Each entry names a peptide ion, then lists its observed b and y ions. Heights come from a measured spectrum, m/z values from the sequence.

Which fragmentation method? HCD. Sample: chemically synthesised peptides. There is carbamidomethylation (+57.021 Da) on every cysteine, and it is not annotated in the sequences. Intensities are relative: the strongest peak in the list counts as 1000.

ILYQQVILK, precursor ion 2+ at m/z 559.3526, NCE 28
<peaks>
147.113 / 67 [y1]
227.175 / 384 [b2]
260.197 / 81 [y2]
364.737 / 14 [y6^2+]
373.281 / 68 [y3]
390.239 / 27 [b3]
446.269 / 219 [y7^2+]
472.349 / 57 [y4]
502.811 / 63 [y8^2+]
518.297 / 10 [b4]
600.408 / 155 [y5]
646.356 / 15 [b5]
728.466 / 246 [y6]
745.424 / 68 [b6]
858.508 / 19 [b7]
891.530 / 1000 [y7]
971.592 / 4 [b8]
1004.614 / 204 [y8]
</peaks>

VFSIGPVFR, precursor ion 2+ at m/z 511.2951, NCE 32
<peaks>
175.119 / 62 [y1]
247.144 / 290 [b2]
259.658 / 32 [y4^2+]
288.169 / 17 [y5^2+]
322.187 / 25 [y2]
334.176 / 125 [b3]
344.711 / 9 [y6^2+]
388.227 / 2 [y7^2+]
421.256 / 10 [y3]
461.761 / 3 [y8^2+]
504.282 / 2 [b5]
518.309 / 205 [y4]
575.330 / 656 [y5]
601.334 / 3 [b6]
688.414 / 204 [y6]
775.446 / 1000 [y7]
922.515 / 121 [y8]
</peaks>

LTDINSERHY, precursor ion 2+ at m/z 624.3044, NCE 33
<peaks>
182.081 / 48 [y1]
215.139 / 201 [b2]
319.140 / 112 [y2]
330.166 / 390 [b3]
403.183 / 77 [y6^2+]
443.250 / 18 [b4]
459.725 / 182 [y7^2+]
475.241 / 144 [y3]
517.239 / 198 [y8^2+]
533.767 / 56 [b9^2+]
567.762 / 397 [y9^2+]
604.284 / 98 [y4]
691.316 / 361 [y5]
805.359 / 1000 [y6]
918.443 / 339 [y7]
929.469 / 89 [b8]
1033.470 / 703 [y8]
1066.528 / 38 [b9]
1134.517 / 214 [y9]
</peaks>

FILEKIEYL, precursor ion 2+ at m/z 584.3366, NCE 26
<peaks>
132.102 / 103 [y1]
261.160 / 409 [b2]
295.165 / 137 [y2]
374.244 / 34 [b3]
424.208 / 7 [y3]
437.258 / 7 [b7^2+]
454.260 / 37 [y7^2+]
503.286 / 28 [b4]
510.802 / 12 [y8^2+]
518.789 / 10 [b8^2+]
537.292 / 12 [y4]
631.381 / 13 [b5]
665.387 / 91 [y5]
744.465 / 45 [b6]
794.429 / 213 [y6]
873.508 / 176 [b7]
907.513 / 1000 [y7]
1020.598 / 52 [y8]
1036.571 / 103 [b8]
</peaks>

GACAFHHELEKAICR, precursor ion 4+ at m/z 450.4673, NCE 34
<peaks>
129.066 / 347 [b2]
175.119 / 215 [y1]
224.620 / 26 [y3^2+]
260.139 / 23 [y4^2+]
289.096 / 107 [b3]
324.187 / 172 [y5^2+]
335.150 / 313 [y2]
385.869 / 84 [y9^3+]
388.708 / 39 [y6^2+]
431.556 / 426 [y10^3+]
445.250 / 123 [y7^2+]
448.234 / 473 [y3]
480.579 / 212 [y11^3+]
504.258 / 349 [y12^3+]
509.771 / 114 [y8^2+]
519.271 / 1000 [y4]
557.601 / 586 [y13^3+]
578.301 / 758 [y9^2+]
646.830 / 350 [y10^2+]
647.366 / 460 [y5]
720.364 / 187 [y11^2+]
755.883 / 106 [y12^2+]
776.408 / 197 [y6]
889.492 / 182 [y7]
1018.535 / 131 [y8]
1155.594 / 71 [y9]
</peaks>

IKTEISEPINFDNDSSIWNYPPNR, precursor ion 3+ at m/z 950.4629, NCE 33
<peaks>
175.119 / 109 [y1]
242.137 / 26 [y4^2+]
242.186 / 64 [b2]
289.162 / 18 [y2]
343.234 / 21 [b3]
386.215 / 146 [y3]
472.277 / 77 [b4]
483.267 / 1000 [y4]
585.361 / 48 [b5]
646.331 / 226 [y5]
672.393 / 26 [b6]
760.374 / 292 [y6]
801.435 / 119 [b7]
898.488 / 36 [b8]
946.453 / 449 [y7]
1011.572 / 45 [b9]
1059.537 / 105 [y8]
1102.529 / 12 [b19^2+]
1125.615 / 25 [b10]
1146.569 / 104 [y9]
1233.601 / 90 [y10]
1348.628 / 43 [y11]
1462.671 / 45 [y12]
1577.698 / 31 [y13]
</peaks>

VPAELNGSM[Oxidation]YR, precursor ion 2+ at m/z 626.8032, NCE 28
<peaks>
175.119 / 17 [y1]
197.128 / 104 [b2]
268.166 / 53 [b3]
338.182 / 16 [y2]
372.161 / 2 [y6^2+]
397.208 / 92 [b4]
428.703 / 7 [y7^2+]
485.218 / 12 [y3]
493.224 / 4 [y8^2+]
510.292 / 46 [b5]
528.743 / 8 [y9^2+]
572.250 / 34 [y4]
577.269 / 1000 [y10^2+]
624.335 / 24 [b6]
629.271 / 129 [y5]
681.357 / 4 [b7]
743.314 / 225 [y6]
856.398 / 157 [y7]
915.424 / 4 [b9]
985.441 / 123 [y8]
1056.478 / 199 [y9]
1078.487 / 2 [b10]
1153.531 / 43 [y10]
</peaks>

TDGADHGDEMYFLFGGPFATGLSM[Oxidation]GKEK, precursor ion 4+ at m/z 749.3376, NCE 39
<peaks>
147.113 / 688 [y1]
217.082 / 266 [b2]
276.155 / 136 [y2]
404.250 / 118 [y3]
433.226 / 120 [y8^2+]
461.272 / 430 [y4]
483.750 / 80 [y9^2+]
597.226 / 264 [b6]
608.307 / 164 [y5]
641.329 / 412 [y12^2+]
654.248 / 194 [b7]
669.840 / 125 [y13^2+]
695.339 / 399 [y6]
698.350 / 407 [y14^2+]
769.275 / 383 [b8]
771.885 / 171 [y15^2+]
808.423 / 108 [y7]
828.427 / 88 [y16^2+]
865.445 / 558 [y8]
898.317 / 785 [b9]
966.492 / 672 [y9]
1029.358 / 1000 [b10]
1037.530 / 493 [y10]
1184.598 / 137 [y11]
1192.421 / 632 [b11]
1339.490 / 256 [b12]
</peaks>

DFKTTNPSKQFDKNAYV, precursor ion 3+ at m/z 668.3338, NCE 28
<peaks>
118.086 / 430 [y1]
281.150 / 799 [y2]
391.198 / 218 [b3]
492.245 / 210 [b4]
574.291 / 316 [b10^2+]
593.293 / 217 [b5]
594.325 / 230 [y5]
648.833 / 276 [y11^2+]
705.338 / 343 [b12^2+]
707.336 / 541 [b6]
709.352 / 196 [y6]
756.378 / 236 [y13^2+]
769.386 / 356 [b13^2+]
806.902 / 1000 [y14^2+]
826.407 / 227 [b14^2+]
861.926 / 965 [b15^2+]
870.949 / 496 [y15^2+]
891.421 / 448 [b8]
943.458 / 258 [b16^2+]
984.479 / 412 [y8]
</peaks>